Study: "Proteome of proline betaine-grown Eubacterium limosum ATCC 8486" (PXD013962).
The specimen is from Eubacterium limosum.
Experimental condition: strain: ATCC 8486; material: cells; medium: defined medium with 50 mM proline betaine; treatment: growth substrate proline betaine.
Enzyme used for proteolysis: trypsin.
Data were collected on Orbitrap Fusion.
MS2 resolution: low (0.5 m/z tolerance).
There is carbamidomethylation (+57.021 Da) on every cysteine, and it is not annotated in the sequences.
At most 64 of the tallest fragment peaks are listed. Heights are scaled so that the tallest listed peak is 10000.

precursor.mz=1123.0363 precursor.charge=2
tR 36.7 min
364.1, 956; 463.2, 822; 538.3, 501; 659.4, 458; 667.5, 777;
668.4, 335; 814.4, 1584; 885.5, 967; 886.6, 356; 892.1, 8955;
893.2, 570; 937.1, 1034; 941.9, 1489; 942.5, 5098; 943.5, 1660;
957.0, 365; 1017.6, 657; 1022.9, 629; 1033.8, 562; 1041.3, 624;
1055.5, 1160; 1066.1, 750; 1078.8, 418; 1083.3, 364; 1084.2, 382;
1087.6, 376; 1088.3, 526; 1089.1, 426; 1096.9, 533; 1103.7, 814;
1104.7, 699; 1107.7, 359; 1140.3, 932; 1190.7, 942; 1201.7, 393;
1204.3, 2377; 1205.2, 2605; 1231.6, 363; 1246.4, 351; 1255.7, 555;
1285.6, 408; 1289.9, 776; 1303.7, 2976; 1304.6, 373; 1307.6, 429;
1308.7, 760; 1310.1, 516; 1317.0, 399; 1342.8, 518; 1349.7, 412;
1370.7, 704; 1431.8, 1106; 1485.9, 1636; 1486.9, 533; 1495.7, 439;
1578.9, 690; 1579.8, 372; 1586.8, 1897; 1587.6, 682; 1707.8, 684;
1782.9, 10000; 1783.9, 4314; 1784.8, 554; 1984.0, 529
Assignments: 538.3: y_4 | 667.5: y_5 +E | 814.4: y_6 +F | 885.5: y_7 +A | 942.5: y_8 +G | 1055.5: y_9 +I | 1255.7: y_11 +EA | 1370.7: y_12 +D | 1485.9: y_13 +D | 1586.8: y_14 +T | 1782.9: y_16 +PV | 892.1: y_16++ | 941.9: y_17++ +V | 1087.6: y_19++ +EY | 364.1: b_3 +AEY | 463.2: b_4 +V | 659.4: b_6 +PV | 1190.7: b_11 | 1303.7: b_12 +I | 1431.8: b_14 +GA | 1578.9: b_15 +F | 1707.8: b_16 +E | 1984.0: b_18 +YL | 1285.6: b_12-H2O | 1342.8: b_13-H2O | 668.4: y_5 isotope | 886.6: y_7 isotope | 943.5: y_8 isotope | 1304.6: b_12 isotope | 1486.9: y_13 isotope | 1579.8: b_15 isotope | 1587.6: y_14 isotope | 1783.9: y_16 isotope
Likeliest peptide: AEYVPVTDDEAIGAFEYLSR
Reliability: 99%
Calculated mass: 2244.0586 Da | Precursor error: -0.3 ppm | Intensity explained: 72% | Bond coverage: 14 of 19 | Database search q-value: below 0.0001 | From protein: Tryptophan synthase beta chain (trpB, A0ABT5UJV6) | Residues: 320-339 | Protein's organism: Eubacterium limosum | Precursor neutral mass: 2244.058 Da | Order not shown by the fragments: E2-Y3, P5-V6, E10-A11, Y17-L18, S19-R20